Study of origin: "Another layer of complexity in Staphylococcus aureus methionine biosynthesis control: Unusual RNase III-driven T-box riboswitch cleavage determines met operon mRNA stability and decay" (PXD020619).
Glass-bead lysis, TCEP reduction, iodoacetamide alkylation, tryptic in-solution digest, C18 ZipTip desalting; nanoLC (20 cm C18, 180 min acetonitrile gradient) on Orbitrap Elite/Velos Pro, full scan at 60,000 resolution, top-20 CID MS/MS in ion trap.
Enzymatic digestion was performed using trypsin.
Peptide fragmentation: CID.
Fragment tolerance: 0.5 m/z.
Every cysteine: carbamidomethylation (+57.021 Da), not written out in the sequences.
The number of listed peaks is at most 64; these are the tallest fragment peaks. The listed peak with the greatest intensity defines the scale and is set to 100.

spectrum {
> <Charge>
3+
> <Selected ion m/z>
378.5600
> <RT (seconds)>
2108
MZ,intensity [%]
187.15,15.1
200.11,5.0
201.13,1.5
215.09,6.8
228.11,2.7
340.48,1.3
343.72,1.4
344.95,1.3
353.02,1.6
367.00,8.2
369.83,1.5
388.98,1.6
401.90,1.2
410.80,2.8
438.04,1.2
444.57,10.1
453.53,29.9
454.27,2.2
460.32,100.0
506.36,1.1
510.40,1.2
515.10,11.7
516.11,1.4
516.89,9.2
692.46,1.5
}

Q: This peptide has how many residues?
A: 9 amino acid residues.

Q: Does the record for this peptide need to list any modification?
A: Yes - a heavy SILAC label on K7 and a heavy SILAC label on R9.

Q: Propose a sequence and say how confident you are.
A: TLVQIEK[+8.0142]ER[+10.0083]
Posterior probability: 0.95
Other candidates: n/a

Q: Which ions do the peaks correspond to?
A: a2 at 187.15; b2 at 215.09; y7 2+ at 460.32; y8 2+ at 516.89

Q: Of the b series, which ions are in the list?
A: b2.

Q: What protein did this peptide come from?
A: Uncharacterized protein (NWMN_1739, A0A0H3KDJ8), residues 38 to 46.

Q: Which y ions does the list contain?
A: y7 and y8.

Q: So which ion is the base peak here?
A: The peak at m/z 460.32 belongs to y7 2+, i.e. the last 7 residues (VQIEKER), charge 2+.